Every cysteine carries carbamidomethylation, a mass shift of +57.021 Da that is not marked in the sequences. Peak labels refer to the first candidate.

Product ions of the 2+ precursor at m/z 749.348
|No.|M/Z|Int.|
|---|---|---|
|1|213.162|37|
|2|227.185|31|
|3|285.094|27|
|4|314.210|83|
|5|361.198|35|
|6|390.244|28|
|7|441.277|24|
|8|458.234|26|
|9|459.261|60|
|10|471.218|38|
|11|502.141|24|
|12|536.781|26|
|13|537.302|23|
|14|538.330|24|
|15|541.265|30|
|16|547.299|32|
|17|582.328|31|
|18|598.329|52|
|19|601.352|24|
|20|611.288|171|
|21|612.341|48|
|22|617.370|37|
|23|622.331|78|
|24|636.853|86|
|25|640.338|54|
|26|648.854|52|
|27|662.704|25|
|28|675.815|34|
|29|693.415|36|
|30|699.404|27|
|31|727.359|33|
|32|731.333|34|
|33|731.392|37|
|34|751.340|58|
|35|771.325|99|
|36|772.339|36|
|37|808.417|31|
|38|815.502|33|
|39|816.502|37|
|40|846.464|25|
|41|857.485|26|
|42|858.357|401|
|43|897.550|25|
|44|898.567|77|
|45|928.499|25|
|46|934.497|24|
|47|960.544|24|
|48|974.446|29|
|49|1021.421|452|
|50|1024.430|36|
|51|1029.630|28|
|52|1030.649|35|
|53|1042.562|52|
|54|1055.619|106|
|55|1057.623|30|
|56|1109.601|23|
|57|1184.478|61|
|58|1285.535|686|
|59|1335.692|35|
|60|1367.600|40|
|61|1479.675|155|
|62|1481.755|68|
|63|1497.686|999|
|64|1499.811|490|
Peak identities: y2 at 361.198, y4 at 611.288, y5 at 771.325, y6 at 858.357, y7 at 1021.421, y8 at 1184.478, y9 at 1285.535, b2 at 213.162, b3 at 314.210, b5 at 640.338, b6 at 727.359, b8 at 974.446, b4-H2O at 459.261, b5-H2O at 622.331, a5 at 612.341, parent at 1497.686
Potential peptides: {"LVTYYSCSYWR": 0.99}
Modified residues: only the fixed ones | Calculated mass: 1496.6758 Da | Cleavages seen: 8 of 10 | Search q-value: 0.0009

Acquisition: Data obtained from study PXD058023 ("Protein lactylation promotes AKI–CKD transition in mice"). Sample species: Mus musculus. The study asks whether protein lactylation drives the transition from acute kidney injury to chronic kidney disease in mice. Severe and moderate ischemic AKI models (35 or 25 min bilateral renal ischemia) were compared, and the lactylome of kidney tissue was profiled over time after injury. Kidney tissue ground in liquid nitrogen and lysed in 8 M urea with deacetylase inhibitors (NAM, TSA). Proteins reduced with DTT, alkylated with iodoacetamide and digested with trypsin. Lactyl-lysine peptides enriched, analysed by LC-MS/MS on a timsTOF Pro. Sample details: material: kidney. The digesting enzyme was trypsin. The spectra were recorded on timsTOF Pro. Charge deconvolution was applied to those fragments whose charge was readable.